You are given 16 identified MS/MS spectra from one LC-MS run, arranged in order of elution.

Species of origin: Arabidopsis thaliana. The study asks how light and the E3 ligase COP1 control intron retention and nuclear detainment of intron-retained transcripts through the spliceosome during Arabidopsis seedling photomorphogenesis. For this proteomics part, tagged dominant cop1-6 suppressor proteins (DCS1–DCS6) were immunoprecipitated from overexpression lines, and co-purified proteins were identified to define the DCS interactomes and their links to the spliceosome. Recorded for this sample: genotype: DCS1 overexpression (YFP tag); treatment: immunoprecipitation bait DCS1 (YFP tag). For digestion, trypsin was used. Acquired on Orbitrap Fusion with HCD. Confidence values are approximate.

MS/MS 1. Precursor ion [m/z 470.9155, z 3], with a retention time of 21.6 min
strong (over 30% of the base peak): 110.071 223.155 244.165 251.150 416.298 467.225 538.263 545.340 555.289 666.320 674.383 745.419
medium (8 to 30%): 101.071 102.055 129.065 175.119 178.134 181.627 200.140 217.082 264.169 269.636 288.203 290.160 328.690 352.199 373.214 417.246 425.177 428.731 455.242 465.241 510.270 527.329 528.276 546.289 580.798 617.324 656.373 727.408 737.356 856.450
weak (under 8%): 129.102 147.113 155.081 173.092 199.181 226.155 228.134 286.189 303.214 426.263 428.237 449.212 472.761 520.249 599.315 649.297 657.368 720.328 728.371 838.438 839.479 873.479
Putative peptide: HITDAQAEELRK
Estimated confidence: 99%
Other possibilities: none close
Error: -1.1 ppm
Explained intensity: 73%
Peaks accounted for:
147.113  y1+
303.214  y2+
416.298  y3+
545.340  y4+
674.383  y5+
745.419  y6+
373.214  y6++
873.479  y7+
472.761  y8++
580.798  y10++
251.150  b2+
352.199  b3+
467.225  b4+
538.263  b5+
269.636  b5++
666.320  b6+
737.356  b7+
129.102  y1-H2O+
286.189  y2-NH3+
200.140  y3-NH3++
527.329  y4-H2O+
264.169  y4-H2O++
656.373  y5-H2O+
328.690  y5-H2O++
727.408  y6-H2O+
856.450  y7-NH3+
428.237  y7-H2O++
428.731  y7-NH3++
449.212  b4-H2O+
520.249  b5-H2O+
649.297  b6-NH3+
720.328  b7-NH3+
223.155  a2+
510.270  a5+
465.241  prec-NH3+++
217.082  int. TD
528.276  int. EELR
101.071  immonium Q
102.055  immonium E
110.071  immonium H

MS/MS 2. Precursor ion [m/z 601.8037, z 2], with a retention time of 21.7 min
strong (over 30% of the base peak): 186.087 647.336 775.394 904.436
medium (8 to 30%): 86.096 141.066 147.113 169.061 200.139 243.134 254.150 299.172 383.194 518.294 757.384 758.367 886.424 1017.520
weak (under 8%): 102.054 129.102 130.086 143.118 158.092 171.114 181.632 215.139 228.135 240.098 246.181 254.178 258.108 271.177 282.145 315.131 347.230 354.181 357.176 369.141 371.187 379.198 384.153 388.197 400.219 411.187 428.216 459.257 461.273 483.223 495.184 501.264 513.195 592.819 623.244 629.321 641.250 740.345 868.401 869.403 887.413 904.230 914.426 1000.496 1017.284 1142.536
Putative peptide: ANIEQEGNTVK
Estimated confidence: 99%
Other possibilities: none close
Error: -0.9 ppm
Explained intensity: 83%
Organism: Arabidopsis thaliana
Peaks accounted for:
147.113  y1+
246.181  y2+
347.230  y3+
461.273  y4+
518.294  y5+
647.336  y6+
775.394  y7+
388.197  y7++
904.436  y8+
1017.520  y9+
186.087  b2+
299.172  b3+
428.216  b4+
129.102  y1-H2O+
130.086  y1-NH3+
501.264  y5-NH3+
629.321  y6-H2O+
757.384  y7-H2O+
758.367  y7-NH3+
379.198  y7-H2O++
886.424  y8-H2O+
887.413  y8-NH3+
1000.496  y9-NH3+
169.061  b2-NH3+
282.145  b3-NH3+
411.187  b4-NH3+
158.092  a2+
271.177  a3+
400.219  a4+
200.139  int. NI-CO
215.139  int. IE-CO
228.135  int. NI
240.098  int. EQ-H2O
243.134  int. IE
258.108  int. EQ
315.131  int. QEG
357.176  int. NIE
86.096  immonium L/I
102.054  immonium E

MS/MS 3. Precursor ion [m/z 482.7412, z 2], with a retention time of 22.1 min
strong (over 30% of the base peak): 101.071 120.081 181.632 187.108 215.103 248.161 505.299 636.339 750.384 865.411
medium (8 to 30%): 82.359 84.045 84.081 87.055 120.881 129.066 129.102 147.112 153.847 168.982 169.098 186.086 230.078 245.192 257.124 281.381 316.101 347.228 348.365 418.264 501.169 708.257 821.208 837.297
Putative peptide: VDNMSAVTK
Estimated confidence: 99%
Other possibilities: none close
Error: -1.7 ppm
Explained intensity: 49%
Peaks accounted for:
147.112  y1+
248.161  y2+
347.228  y3+
418.264  y4+
505.299  y5+
636.339  y6+
750.384  y7+
865.411  y8+
215.103  b2+
129.102  y1-H2O+
187.108  a2+
230.078  int. DN
84.081  immonium K-NH3
87.055  immonium N

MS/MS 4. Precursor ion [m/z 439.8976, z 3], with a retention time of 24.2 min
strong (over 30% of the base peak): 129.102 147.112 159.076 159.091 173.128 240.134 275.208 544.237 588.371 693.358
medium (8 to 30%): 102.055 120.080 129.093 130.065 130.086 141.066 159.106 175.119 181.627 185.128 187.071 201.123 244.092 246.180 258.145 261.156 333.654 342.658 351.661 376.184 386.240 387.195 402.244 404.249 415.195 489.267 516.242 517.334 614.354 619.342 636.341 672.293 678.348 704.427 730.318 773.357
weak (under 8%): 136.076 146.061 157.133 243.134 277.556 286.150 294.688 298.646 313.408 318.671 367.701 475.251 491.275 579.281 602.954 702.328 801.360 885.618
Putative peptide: REEEWALEKK
Estimated confidence: 99%
Other possibilities: none close
Error: -1.1 ppm
Explained intensity: 47%
Organism: Arabidopsis thaliana
Peaks accounted for:
147.112  y1+
275.208  y2+
404.249  y3+
517.334  y4+
588.371  y5+
294.688  y5++
286.150  b2+
415.195  b3+
544.237  b4+
730.318  b5+
801.360  b6+
129.102  y1-H2O+
130.086  y1-NH3+
386.240  y3-H2O+
387.195  a3+
516.242  a4+
773.357  a6+
102.055  immonium E
159.091  immonium W

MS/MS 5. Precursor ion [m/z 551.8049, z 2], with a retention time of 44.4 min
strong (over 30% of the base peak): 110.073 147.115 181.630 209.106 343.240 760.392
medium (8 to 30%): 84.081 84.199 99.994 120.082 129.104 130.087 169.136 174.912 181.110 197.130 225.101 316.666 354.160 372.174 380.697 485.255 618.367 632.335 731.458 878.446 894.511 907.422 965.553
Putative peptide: HAYIFQPVK
Estimated confidence: 99%
Other possibilities: none close
Error: -1.7 ppm
Explained intensity: 80%
Peaks accounted for:
147.115  y1+
343.240  y3+
618.367  y5+
731.458  y6+
894.511  y7+
965.553  y8+
209.106  b2+
485.255  b4+
632.335  b5+
316.666  b5++
760.392  b6+
380.697  b6++
129.104  y1-H2O+
130.087  y1-NH3+
354.160  b3-H2O+
372.174  b6-NH3++
181.110  a2+
169.136  int. PV-CO
197.130  int. PV
84.081  immonium K-NH3
110.073  immonium H
120.082  immonium F

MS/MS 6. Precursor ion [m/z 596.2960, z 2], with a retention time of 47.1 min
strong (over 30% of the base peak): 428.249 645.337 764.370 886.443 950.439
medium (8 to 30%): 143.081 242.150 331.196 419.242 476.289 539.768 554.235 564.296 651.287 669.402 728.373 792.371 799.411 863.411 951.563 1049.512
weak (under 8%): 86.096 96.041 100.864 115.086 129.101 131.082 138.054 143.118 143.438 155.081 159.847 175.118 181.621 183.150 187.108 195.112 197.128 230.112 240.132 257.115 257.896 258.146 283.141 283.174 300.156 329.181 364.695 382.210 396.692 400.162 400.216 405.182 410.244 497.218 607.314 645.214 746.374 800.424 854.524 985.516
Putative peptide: AAVSAM[+15.9949]PELMR
Estimated confidence: 99%
Other possibilities: none close
Error: -1.1 ppm
Explained intensity: 56%
Peaks accounted for:
175.118  y1+
419.242  y3+
645.337  y5+
792.371  y6+
396.692  y6++
863.411  y7+
950.439  y8+
1049.512  y9+
143.081  b2+
242.150  b3+
329.181  b4+
400.216  b5+
886.443  b9+
728.373  y6-CH4SO+
799.411  y7-CH4SO+
985.516  y9-CH4SO+
382.210  b5-H2O+
115.086  a2+
564.296  prec-CH4SO++
187.108  int. VS
240.132  int. AVS-H2O
258.146  int. AVS
405.182  int. VSAM[+15.9949]
86.096  immonium L/I

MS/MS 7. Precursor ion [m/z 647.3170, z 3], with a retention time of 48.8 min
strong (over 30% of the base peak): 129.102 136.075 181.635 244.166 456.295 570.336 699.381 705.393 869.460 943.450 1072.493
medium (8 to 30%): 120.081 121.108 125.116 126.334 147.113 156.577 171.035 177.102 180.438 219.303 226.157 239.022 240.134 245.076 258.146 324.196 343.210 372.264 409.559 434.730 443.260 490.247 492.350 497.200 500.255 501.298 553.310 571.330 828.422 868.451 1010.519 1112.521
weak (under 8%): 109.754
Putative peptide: RSVLNEEDEYGFEKPK
Estimated confidence: 99%
Other possibilities: none close
Error: -1.6 ppm
Explained intensity: 77%
Peaks accounted for:
147.113  y1+
244.166  y2+
372.264  y3+
501.298  y4+
705.393  y6+
868.451  y7+
434.730  y7++
1112.521  y9+
343.210  b3+
456.295  b4+
570.336  b5+
699.381  b6+
828.422  b7+
943.450  b8+
1072.493  b9+
129.102  y1-H2O+
226.157  y2-H2O+
490.247  y8-H2O++
553.310  b5-NH3+
240.134  int. EK-H2O
245.076  int. ED
258.146  int. EK
497.200  int. EYGF
120.081  immonium F
136.075  immonium Y

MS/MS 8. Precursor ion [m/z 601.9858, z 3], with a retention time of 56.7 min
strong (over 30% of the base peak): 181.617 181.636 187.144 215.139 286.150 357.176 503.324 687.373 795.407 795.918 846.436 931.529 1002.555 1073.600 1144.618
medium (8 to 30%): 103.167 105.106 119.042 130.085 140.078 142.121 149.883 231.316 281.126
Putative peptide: LTSETQAAADAELISRK
Estimated confidence: 90%
Other possibilities: none close
Error: -1.0 ppm
Explained intensity: 52%
Peaks accounted for:
503.324  y4+
931.529  y8+
1002.555  y9+
1073.600  y10+
1144.618  y11+
687.373  y13++
795.407  y15++
215.139  b2+
130.085  y1-NH3+
187.144  a2+

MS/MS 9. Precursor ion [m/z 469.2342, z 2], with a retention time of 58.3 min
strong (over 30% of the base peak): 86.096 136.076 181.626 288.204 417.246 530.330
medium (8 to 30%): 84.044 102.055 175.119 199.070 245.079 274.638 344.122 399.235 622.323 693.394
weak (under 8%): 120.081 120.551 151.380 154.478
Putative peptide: EDYLELR
Estimated confidence: 99%
Other possibilities: none close
Error: -1.5 ppm
Explained intensity: 78%
Peaks accounted for:
175.119  y1+
288.204  y2+
417.246  y3+
530.330  y4+
693.394  y5+
245.079  b2+
399.235  y3-H2O+
102.055  a1+
84.044  immonium E-H2O
86.096  immonium L/I
136.076  immonium Y

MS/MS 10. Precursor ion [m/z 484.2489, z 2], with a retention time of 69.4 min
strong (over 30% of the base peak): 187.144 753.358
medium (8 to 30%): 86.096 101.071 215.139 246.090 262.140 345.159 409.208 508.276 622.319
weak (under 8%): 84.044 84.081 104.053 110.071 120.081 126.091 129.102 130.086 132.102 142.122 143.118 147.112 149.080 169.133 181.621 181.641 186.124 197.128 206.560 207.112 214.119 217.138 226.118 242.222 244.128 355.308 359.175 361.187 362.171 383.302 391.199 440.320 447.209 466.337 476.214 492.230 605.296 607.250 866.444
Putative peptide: TLMNVFDK
Estimated confidence: 99%
Other possibilities: none close
Error: -1.2 ppm
Explained intensity: 85%
Peaks accounted for:
147.112  y1+
262.140  y2+
409.208  y3+
508.276  y4+
622.319  y5+
753.358  y6+
866.444  y7+
215.139  b2+
129.102  y1-H2O+
130.086  y1-NH3+
244.128  y2-H2O+
391.199  y3-H2O+
605.296  y5-NH3+
197.128  b2-H2O+
187.144  a2+
186.124  int. NV-CO
214.119  int. NV
246.090  int. MN
345.159  int. MNV
359.175  int. LMN
361.187  int. NVF
362.171  int. VFD
476.214  int. NVFD
492.230  int. MNVF
84.081  immonium K-NH3
86.096  immonium L/I
104.053  immonium M
120.081  immonium F

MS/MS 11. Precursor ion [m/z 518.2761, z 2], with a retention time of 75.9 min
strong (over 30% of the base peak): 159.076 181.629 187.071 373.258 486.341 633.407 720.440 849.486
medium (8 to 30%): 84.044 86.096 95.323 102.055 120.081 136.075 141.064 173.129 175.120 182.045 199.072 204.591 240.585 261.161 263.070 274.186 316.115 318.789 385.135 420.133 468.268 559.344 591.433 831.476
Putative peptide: DAESFLVVR
Estimated confidence: 99%
Other possibilities: none close
Error: -1.9 ppm
Explained intensity: 72%
Peaks accounted for:
175.120  y1+
274.186  y2+
373.258  y3+
486.341  y4+
633.407  y5+
720.440  y6+
849.486  y7+
187.071  b2+
316.115  b3+
831.476  y7-H2O+
385.135  b4-H2O+
159.076  a2+
261.161  int. FL
84.044  immonium E-H2O
86.096  immonium L/I
102.055  immonium E
120.081  immonium F

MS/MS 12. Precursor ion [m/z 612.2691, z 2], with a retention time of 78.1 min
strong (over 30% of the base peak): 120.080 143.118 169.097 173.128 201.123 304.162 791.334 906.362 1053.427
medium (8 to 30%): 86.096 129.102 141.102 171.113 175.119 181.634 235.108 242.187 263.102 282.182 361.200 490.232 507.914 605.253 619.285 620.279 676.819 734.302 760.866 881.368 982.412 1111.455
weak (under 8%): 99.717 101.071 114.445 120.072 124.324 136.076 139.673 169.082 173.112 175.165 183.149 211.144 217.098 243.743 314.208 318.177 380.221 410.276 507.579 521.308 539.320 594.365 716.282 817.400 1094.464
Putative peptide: GIFDGDEEWR
Estimated confidence: 99%
Other possibilities: none close
Error: -1.5 ppm
Explained intensity: 38%
Peaks accounted for:
175.119  y1+
361.200  y2+
619.285  y4+
791.334  y6+
906.362  y7+
1053.427  y8+
171.113  b2+
490.232  b5+
605.253  b6+
734.302  b7+
143.118  a2+
86.096  immonium L/I
120.080  immonium F

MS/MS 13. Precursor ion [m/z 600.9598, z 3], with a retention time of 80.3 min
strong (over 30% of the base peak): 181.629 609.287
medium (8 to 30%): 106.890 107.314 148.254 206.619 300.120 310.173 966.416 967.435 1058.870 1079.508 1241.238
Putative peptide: YKDEADPFLIPSDYK
Estimated confidence: 90%
Other possibilities: none close
Error: -2.3 ppm
Explained intensity: 49%
Organism: Arabidopsis thaliana
Peaks accounted for:
310.173  y2+
609.287  y5+
966.416  b8+
1079.508  b9+
300.120  int. PSD

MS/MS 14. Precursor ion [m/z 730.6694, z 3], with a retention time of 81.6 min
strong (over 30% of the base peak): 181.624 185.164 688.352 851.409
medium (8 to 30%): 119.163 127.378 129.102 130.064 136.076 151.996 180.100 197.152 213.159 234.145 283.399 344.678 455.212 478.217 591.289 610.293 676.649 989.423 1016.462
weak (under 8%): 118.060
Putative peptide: VIM[+15.9949]EEEYKDWYPLDESK
Estimated confidence: 90%
Other possibilities: none close
Error: -0.5 ppm
Explained intensity: 70%
Peaks accounted for:
234.145  y2+
478.217  y4+
591.289  y5+
688.352  y6+
344.678  y6++
851.409  y7+
989.423  y15++
213.159  b2+
129.102  y1-H2O+
185.164  a2+
455.212  int. PLDE
136.076  immonium Y

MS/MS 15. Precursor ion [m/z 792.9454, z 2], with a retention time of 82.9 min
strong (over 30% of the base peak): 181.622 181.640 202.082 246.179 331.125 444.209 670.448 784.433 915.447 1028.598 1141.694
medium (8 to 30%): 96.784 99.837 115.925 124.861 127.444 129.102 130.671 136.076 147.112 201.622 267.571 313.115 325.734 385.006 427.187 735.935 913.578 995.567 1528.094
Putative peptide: NSELIDKDPLTLVK
Estimated confidence: 99%
Other possibilities: none close
Error: -0.5 ppm
Explained intensity: 72%
Peaks accounted for:
147.112  y1+
246.179  y2+
670.448  y6+
913.578  y8+
1028.598  y9+
1141.694  y10+
735.935  y13++
202.082  b2+
331.125  b3+
444.209  b4+
915.447  b8+
129.102  y1-H2O+
313.115  b3-H2O+
427.187  b4-NH3+
784.433  prec-NH3++

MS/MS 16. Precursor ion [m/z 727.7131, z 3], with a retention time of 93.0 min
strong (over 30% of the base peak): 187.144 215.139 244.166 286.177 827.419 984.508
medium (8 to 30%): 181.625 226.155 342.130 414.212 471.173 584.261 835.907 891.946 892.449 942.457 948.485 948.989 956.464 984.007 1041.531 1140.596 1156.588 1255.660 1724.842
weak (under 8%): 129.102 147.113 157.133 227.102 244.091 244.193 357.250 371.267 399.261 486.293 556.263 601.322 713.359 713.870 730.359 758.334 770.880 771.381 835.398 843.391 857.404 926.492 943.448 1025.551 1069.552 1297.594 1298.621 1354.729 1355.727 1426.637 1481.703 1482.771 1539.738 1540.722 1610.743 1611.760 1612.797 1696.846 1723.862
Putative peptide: TLAILEDREDVVPEDELPK
Estimated confidence: 99%
Other possibilities: none close
Error: -1.7 ppm
Explained intensity: 72%
Organism: Arabidopsis thaliana
Peaks accounted for:
147.113  y1+
244.166  y2+
357.250  y3+
486.293  y4+
601.322  y5+
730.359  y6+
827.419  y7+
414.212  y7++
926.492  y8+
1025.551  y9+
1140.596  y10+
713.359  y12++
770.880  y13++
835.398  y14++
891.946  y15++
948.485  y16++
984.007  y17++
215.139  b2+
286.177  b3+
399.261  b4+
1156.588  b10+
1255.660  b11+
1354.729  b12+
129.102  y1-H2O+
226.155  y2-H2O+
187.144  a2+
371.267  a4+
227.102  int. PE
342.130  int. PED
471.173  int. PEDE
584.261  int. PEDEL
771.381  y13++ isotope
892.449  y15++ isotope
948.989  y16++ isotope
1355.727  b12+ isotope